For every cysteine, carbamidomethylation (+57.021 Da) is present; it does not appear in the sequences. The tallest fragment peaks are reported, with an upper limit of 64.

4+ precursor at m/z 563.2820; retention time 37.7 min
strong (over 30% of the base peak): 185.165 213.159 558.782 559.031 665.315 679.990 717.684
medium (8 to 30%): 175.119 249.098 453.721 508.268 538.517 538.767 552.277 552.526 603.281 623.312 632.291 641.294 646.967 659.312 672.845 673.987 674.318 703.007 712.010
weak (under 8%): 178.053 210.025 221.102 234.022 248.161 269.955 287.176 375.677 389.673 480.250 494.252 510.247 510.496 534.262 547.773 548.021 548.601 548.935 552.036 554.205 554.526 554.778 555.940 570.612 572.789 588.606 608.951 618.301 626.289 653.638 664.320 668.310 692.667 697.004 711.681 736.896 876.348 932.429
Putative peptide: VLVNDAQKVTEGQQERLER plus a calcium ion in place of two protons (+37.947 Da), site not determined 0.90
Protein match: Transcription intermediary factor 1-beta (TRIM28, Q13263) | Position in protein: 312-330 | Observed mass: 2249.099 Da
Peak assignments:
175.119: y1
185.165: a2
213.159: b2
287.176: y4++
453.721: b8++
494.252: b9-H2O++
508.268: y8++
510.247: y17++++
510.496: y17++++ 13C
538.517: y18++++
538.767: y18++++ 13C
558.782: p-H2O++++
559.031: p-NH3++++
572.789: y9++
608.951: y15+++
618.301: b11++
623.312: y10++
646.967: y16+++
672.845: y11++
679.990: y17+++
692.667: b18+++
717.684: y18+++
736.896: y12++

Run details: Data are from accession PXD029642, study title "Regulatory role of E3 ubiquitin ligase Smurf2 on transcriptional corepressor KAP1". The sample analysed here came from Homo sapiens. Experimental condition: strain: HEK293T; material: cells; genotype: FLAG-KAP1 overexpression. The protease here was trypsin. For these measurements the instrument was Q Exactive and fragmentation was done by HCD.